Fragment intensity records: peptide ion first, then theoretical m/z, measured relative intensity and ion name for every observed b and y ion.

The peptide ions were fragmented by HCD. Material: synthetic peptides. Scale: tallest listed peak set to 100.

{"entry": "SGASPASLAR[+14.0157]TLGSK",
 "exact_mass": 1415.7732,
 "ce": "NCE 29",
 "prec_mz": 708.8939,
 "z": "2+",
 "peakList": [[145.0608,6,"b2"],[147.1128,5,"y1"],[216.0979,22,"b3"],[234.1448,5,"y2"],[291.1663,12,"y3"],[303.1299,17,"b4"],[400.1827,2,"b5"],[404.2504,2,"y4"],[471.2198,3,"b6"],[505.2980,2,"y5"],[557.8326,100,"y11^2"],[558.2518,2,"b7"],[601.3486,45,"y12^2"],[636.8671,15,"y13^2"],[665.3779,6,"y14^2"],[675.4148,2,"y6"],[746.4519,11,"y7"],[859.5359,5,"y8"],[946.5680,13,"y9"],[1013.5374,2,"b11"],[1017.6051,11,"y10"],[1114.6578,57,"y11"],[1126.6215,8,"b12"],[1183.6429,2,"b13"],[1201.6899,5,"y12"],[1270.6750,5,"b14"]]}

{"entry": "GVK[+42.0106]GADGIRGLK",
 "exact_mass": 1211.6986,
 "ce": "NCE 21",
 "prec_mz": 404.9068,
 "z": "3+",
 "peakList": [[147.1128,2,"y1"],[157.0972,9,"b2"],[322.2161,7,"y6^2"],[327.2027,9,"b3"],[379.7296,2,"y7^2"],[415.2481,3,"y8^2"],[443.7589,59,"y9^2"],[528.8116,100,"y10^2"],[643.4250,3,"y6"],[740.3937,2,"b8"],[758.4519,2,"y7"]]}

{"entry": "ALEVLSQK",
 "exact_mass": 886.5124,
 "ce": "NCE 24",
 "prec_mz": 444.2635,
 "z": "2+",
 "peakList": [[147.1128,3,"y1"],[185.1284,44,"b2"],[275.1714,2,"y2"],[314.1711,15,"b3"],[352.2029,2,"y6^2"],[362.2034,17,"y3"],[408.7449,9,"y7^2"],[413.2395,6,"b4"],[475.2875,21,"y4"],[526.3235,2,"b5"],[574.3559,33,"y5"],[703.3985,100,"y6"],[816.4825,4,"y7"]]}

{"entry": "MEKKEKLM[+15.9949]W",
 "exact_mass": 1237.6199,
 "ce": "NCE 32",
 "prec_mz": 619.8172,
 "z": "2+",
 "peakList": [[205.0972,31,"y1"],[261.0904,43,"b2"],[352.1326,38,"y2"],[389.1853,10,"b3"],[444.2546,10,"b7^2"],[465.2166,11,"y3"],[489.7757,85,"y7^2"],[517.2803,8,"b4"],[517.7723,57,"b8^2"],[554.2970,12,"y8^2"],[593.3116,24,"y4"],[722.3542,47,"y5"],[850.4492,100,"y6"],[887.5019,32,"b7"],[978.5441,59,"y7"],[1034.5374,11,"b8"],[1107.5867,16,"y8"]]}

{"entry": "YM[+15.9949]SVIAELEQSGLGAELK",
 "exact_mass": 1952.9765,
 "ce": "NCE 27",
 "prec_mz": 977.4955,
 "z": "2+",
 "peakList": [[147.1128,17,"y1"],[260.1969,16,"y2"],[311.1060,37,"b2"],[389.2395,18,"y3"],[398.1380,16,"b3"],[497.2065,34,"b4"],[517.2980,32,"y5"],[610.2905,16,"b5"],[687.4036,21,"y7"],[774.4356,45,"y8"],[810.3702,9,"b7"],[902.4942,20,"y9"],[1031.5367,51,"y10"],[1144.6208,55,"y11"],[1273.6635,60,"y12"],[1344.7006,100,"y13"],[1457.7845,80,"y14"],[1643.8850,42,"y16"]]}

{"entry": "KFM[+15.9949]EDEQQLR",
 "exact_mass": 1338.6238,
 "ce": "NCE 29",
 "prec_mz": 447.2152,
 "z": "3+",
 "peakList": [[175.1190,57,"y1"],[212.1067,4,"b3^2"],[272.6637,2,"y4^2"],[276.1707,11,"b2"],[276.6280,2,"b4^2"],[288.2030,60,"y2"],[334.1414,6,"b5^2"],[416.2616,100,"y3"],[423.2061,26,"b3"],[544.3202,53,"y4"],[552.2487,17,"b4"],[667.2756,52,"b5"],[673.3628,11,"y5"],[788.3897,1,"y6"],[796.3182,17,"b6"],[924.3768,3,"b7"],[1052.4353,1,"b8"]]}

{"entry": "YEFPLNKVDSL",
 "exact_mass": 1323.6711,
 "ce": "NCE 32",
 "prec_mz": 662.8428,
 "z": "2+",
 "peakList": [[132.1019,6,"y1"],[219.1339,10,"y2"],[293.1132,100,"b2"],[440.1816,6,"b3"],[443.2556,34,"y8^2"],[516.7899,16,"y9^2"],[537.2344,1,"b4"],[561.3243,8,"y5"],[675.3672,17,"y6"],[764.3614,2,"b6"],[788.4512,11,"y7"],[885.5040,55,"y8"],[892.4564,1,"b7"],[991.5247,3,"b8"],[1032.5724,19,"y9"],[1106.5516,3,"b9"],[1161.6150,2,"y10"],[1193.5837,2,"b10"]]}